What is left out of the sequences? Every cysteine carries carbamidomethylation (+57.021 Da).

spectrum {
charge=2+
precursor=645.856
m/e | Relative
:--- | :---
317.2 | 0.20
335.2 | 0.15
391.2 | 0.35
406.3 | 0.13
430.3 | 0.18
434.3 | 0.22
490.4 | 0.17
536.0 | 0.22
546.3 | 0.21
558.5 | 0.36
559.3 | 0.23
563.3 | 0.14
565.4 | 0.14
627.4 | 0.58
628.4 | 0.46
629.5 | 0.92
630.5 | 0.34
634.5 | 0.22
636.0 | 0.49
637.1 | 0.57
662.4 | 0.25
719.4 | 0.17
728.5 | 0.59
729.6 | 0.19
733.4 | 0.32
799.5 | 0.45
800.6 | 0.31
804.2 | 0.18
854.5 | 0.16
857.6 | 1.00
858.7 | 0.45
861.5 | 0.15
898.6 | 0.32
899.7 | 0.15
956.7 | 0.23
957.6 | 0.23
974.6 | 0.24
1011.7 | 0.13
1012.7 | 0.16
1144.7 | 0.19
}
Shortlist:
* GYNVEVAQLGLK (confident, 99%)
Elemental formula: C58H95N15O18
Intensity explained: 60%
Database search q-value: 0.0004
Fragment annotation: b3-H2O or y3 (317.2) | b3 (335.2) | a4 (406.3) | y4 (430.3) | b4 (434.3) | y10 2+ (536.0) | b5-NH3 (546.3) | y5 (558.5) | b5 (563.3) | y6 (629.5) | y6 isotope (630.5) | p-H2O 2+ (637.1) | b6 (662.4) | y7 (728.5) | y7 isotope (729.6) | b7 (733.4) | y8 (857.6) | y8 isotope (858.7) | b8 (861.5) | y9 (956.7) | b9 (974.6) | b11 (1144.7)

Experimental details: Sample organism: Populus tremula x Populus alba. Sample conditions: strain: INRA 717-1B4; material: leaf; extract: chitin bead affinity pull-down, SDS-PAGE gel slice in-gel tryptic digest. Digestion: trypsin. The instrument in this experiment was LTQ Orbitrap Velos. Fragment tolerance: 0.5 m/z.